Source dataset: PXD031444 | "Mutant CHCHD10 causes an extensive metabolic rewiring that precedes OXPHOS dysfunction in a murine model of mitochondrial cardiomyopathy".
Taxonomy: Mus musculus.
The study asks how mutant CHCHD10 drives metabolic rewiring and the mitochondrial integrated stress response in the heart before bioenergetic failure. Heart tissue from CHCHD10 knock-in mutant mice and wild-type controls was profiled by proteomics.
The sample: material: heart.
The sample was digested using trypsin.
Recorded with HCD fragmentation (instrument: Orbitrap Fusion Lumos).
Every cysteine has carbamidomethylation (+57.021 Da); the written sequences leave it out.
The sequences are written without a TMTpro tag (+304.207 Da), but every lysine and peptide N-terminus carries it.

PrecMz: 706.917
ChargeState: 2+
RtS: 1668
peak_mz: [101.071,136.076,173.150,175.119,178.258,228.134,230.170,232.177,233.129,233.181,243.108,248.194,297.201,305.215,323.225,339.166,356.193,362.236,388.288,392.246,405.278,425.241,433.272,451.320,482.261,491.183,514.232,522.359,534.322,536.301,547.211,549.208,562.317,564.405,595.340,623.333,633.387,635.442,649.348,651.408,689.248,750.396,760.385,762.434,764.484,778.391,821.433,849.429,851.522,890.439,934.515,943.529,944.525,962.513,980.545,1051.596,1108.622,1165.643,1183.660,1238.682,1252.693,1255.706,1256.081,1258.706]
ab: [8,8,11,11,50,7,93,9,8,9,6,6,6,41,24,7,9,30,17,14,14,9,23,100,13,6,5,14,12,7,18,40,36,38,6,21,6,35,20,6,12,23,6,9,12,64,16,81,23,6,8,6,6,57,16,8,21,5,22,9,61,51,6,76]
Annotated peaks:
451.320 y1
564.405 y2
635.442 y3
851.522 y5
1051.596 y7
362.236 b1
433.272 b2
562.317 b3
778.391 b5
849.429 b6
962.513 b7
760.385 b5-H2O
405.278 a2
534.322 a3
750.396 a5
821.433 a6
934.515 a7
305.215 cleaved tag
Likeliest peptide: GAETDAIK
Est. probability: 45%
Next best: GAETADIK, 25%
Observed mass: 1411.819 Da